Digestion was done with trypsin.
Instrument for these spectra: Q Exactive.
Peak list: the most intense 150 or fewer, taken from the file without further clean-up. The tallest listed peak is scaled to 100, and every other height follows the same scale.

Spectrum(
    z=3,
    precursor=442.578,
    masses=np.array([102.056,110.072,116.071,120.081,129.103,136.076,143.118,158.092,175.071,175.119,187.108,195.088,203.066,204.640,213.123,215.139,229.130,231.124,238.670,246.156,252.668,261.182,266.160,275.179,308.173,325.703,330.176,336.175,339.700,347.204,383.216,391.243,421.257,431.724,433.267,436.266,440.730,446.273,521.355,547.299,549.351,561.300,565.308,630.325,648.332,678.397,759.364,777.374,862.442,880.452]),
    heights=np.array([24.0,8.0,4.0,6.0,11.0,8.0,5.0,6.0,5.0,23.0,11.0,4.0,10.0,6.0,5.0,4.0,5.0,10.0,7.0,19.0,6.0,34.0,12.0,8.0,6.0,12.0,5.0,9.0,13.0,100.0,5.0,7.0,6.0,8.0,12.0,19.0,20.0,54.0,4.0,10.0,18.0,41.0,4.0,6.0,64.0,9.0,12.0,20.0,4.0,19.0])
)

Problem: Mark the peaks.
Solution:
- 102.056: imm. E
- 110.072: imm. H
- 158.092: y1-NH3
- 175.071: int SD-CO
- 175.119: y1
- 195.088: int HG
- 203.066: int SD
- 229.130: y2-NH3
- 246.156: y2
- 266.160: b2
- 275.179: b5²⁺
- 308.173: int HGL
- 330.176: y3-NH3
- 339.700: b6²⁺
- 347.204: y3
- 383.216: b7²⁺
- 421.257: int HGLL
- 431.724: b8-H2O²⁺
- 436.266: b4
- 440.730: b8²⁺
- 446.273: y4
- 521.355: a5
- 549.351: b5
- 561.300: y5
- 630.325: y6-H2O
- 648.332: y6
- 678.397: b6
- 759.364: y7-H2O
- 777.374: y7
- 862.442: b8-H2O
- 880.452: b8

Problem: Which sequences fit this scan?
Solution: KHGLLESDVTAR
Assignment confidence: 99%

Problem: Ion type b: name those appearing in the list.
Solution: b2, b4, b5, b6, b7 and b8.

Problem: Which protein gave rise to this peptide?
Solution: Spectrin alpha chain, erythrocytic 1 (Spta1, P08032), residues 726 to 737.

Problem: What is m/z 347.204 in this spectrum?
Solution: m/z 347.204 is assigned as y3, that is, the last 3 residues (TAR), charge 1+.